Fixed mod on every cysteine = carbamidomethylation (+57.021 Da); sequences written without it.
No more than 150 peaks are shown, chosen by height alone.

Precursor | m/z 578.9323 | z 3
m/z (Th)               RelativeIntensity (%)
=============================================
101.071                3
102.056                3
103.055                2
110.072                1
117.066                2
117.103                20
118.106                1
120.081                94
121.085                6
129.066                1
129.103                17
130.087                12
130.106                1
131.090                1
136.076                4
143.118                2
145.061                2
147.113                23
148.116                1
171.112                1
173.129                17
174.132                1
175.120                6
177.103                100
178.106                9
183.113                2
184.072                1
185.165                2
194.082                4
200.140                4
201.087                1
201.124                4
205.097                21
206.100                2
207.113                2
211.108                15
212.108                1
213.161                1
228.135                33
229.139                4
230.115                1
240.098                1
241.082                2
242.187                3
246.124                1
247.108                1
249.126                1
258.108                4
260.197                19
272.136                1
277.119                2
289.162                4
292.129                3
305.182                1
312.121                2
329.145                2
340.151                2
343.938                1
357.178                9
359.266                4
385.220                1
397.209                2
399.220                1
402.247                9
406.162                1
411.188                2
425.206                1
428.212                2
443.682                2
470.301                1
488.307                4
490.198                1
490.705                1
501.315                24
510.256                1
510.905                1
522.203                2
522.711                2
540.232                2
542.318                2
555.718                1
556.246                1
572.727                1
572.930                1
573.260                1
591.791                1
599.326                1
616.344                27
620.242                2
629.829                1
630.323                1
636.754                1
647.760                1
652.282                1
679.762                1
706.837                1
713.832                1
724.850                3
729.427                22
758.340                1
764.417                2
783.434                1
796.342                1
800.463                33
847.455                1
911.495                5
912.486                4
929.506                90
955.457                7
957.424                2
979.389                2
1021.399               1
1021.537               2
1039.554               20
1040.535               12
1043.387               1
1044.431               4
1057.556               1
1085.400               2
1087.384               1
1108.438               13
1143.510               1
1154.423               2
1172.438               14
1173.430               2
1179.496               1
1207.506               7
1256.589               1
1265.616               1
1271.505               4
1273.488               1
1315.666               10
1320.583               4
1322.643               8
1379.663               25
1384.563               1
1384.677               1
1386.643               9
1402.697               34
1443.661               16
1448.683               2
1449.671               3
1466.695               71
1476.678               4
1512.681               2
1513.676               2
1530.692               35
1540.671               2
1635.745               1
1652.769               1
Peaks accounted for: y1 +K at 147.113, y2 +L at 260.197, y3 +V at 359.266, y4 +E at 488.307, y6 +FE at 764.417, y9^2+ +RDM[+15.9949] at 591.791, y11 +GM[+15.9949] at 1386.643, y12 +G at 1443.661, y13 +S at 1530.692, y13^3+ at 510.905, b2 +GF at 205.097, b3 +S at 292.129, y1-18 at 129.103, y1-17 at 130.087, y2-18 at 242.187, y4-18 at 470.301, y7-64 at 847.455, y10-64 at 1265.616, y11-64 at 1322.643, y12-64 at 1379.663, y13-64 at 1466.695, y13-18 at 1512.681, b12-18^2+ at 679.762, a2 at 177.103, parent-18^3+ at 572.930, int FEE at 406.162, immonium E at 102.056, immonium F at 120.081, immonium F isotope at 121.085, y1-18 isotope at 130.106, y1-17 isotope at 131.090, y1 isotope at 148.116, a2 isotope at 178.106, b2 isotope at 206.100, parent-18^3+ isotope at 573.260, y13-18 isotope at 1513.676
Plausible peptides:
* GFSGGM[+15.9949]RDM[+15.9949]FEEVLK: 99%
Mods: oxidation on M6 and oxidation on M9
Elemental formula: C74H115N19O25S2
Error: -0.1 ppm
Intensity explained: 46%
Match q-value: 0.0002
Species: Trypanosoma brucei
Observed mass: 1733.775 Da
Residues whose order the peaks leave open: G1-F2, G5-M6, R7-M9, F10-E11

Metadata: The analysed material came from Trypanosoma brucei. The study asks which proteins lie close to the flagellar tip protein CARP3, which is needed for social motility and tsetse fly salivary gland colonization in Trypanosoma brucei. Enzymatic digestion was performed using trypsin. Acquisition instrument: Q Exactive. These are deconvoluted peaks, so an ion of higher charge, the precursor included, can appear at its 1+ m/z.